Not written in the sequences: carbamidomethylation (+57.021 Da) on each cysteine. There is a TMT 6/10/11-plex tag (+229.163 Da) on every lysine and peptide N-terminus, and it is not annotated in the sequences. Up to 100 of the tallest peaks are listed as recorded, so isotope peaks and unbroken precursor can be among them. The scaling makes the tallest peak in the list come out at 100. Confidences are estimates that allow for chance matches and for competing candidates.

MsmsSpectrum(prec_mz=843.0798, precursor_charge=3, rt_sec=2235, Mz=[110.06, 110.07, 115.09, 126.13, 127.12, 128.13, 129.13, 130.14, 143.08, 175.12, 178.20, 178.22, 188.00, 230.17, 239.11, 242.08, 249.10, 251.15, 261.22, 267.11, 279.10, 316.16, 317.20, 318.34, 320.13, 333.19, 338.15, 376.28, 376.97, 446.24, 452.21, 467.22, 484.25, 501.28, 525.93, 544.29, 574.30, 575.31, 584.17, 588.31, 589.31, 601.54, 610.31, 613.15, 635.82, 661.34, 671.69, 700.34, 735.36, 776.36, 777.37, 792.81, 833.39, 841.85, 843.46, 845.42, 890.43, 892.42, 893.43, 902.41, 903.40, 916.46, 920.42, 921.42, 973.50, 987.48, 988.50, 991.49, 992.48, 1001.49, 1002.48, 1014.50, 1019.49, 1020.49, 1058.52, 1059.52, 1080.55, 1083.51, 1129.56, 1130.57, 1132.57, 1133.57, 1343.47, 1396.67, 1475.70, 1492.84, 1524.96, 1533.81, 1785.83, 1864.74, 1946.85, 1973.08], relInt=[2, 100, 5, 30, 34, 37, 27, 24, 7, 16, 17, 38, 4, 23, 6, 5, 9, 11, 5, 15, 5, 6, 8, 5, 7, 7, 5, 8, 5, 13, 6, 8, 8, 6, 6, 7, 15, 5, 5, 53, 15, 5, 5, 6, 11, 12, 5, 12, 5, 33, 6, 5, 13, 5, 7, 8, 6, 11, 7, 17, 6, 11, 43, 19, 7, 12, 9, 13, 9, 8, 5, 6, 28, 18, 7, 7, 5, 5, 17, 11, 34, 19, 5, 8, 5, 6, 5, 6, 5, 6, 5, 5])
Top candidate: SEQSN(deam)GSVLHEAAAAAADSPAGTR
Reliability: 0.99
Intensity explained: 75%; Protein's organism: Mus musculus
Fragment annotation:
| m/z | ion |
|---|---|
| 175.12 | y1 |
| 333.19 | y3 |
| 501.28 | y5 |
| 588.31 | y6 |
| 845.42 | y9 |
| 916.46 | y10 |
| 987.48 | y11 |
| 1058.52 | y12 |
| 1129.56 | y13 |
| 317.20 | b1 |
| 446.24 | b2 |
| 574.30 | b3 |
| 661.34 | b4 |
| 776.36 | b5 |
| 833.39 | b6 |
| 920.42 | b7 |
| 1019.49 | b8 |
| 1132.57 | b9 |
| 735.36 | b12^2 |
| 316.16 | y3-NH3 |
| 484.25 | y5-NH3 |
| 902.41 | b7-H2O |
| 903.40 | b7-NH3 |
| 1001.49 | b8-H2O |
| 892.42 | a7 |
| 991.49 | a8 |
| 115.09 | int(AA-CO) |
| 143.08 | int(AA) |
| 239.11 | int(HE-CO) |
| 249.10 | int(HE-H2O) |
| 251.15 | int(LH) |
| 267.11 | int(HE) |
| 320.13 | int(HEA-H2O) |
| 338.15 | int(HEA) |
| 110.07 | immonium H |
| 230.17 | cleaved tag |
| 126.13 | tag reporter |
| 127.12 | tag reporter |
| 128.13 | tag reporter |
| 129.13 | tag reporter |
| 130.14 | tag reporter |
| 575.31 | b3 iso1 |
| 589.31 | y6 iso1 |
| 777.37 | b5 iso1 |
| 893.43 | a7 iso1 |
| 921.42 | b7 iso1 |
| 1002.48 | b8-H2O iso1 |
| 1020.49 | b8 iso1 |
| 1059.52 | y12 iso1 |
| 1130.57 | y13 iso1 |
| 1133.57 | b9 iso1 |

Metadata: Organism of origin: Mus musculus. Recorded for this sample: run type: fraction series; material: tibialis anterior muscle. Proteins were cut into peptides with trypsin. Spectra from LTQ Orbitrap Elite, fragmentation method HCD.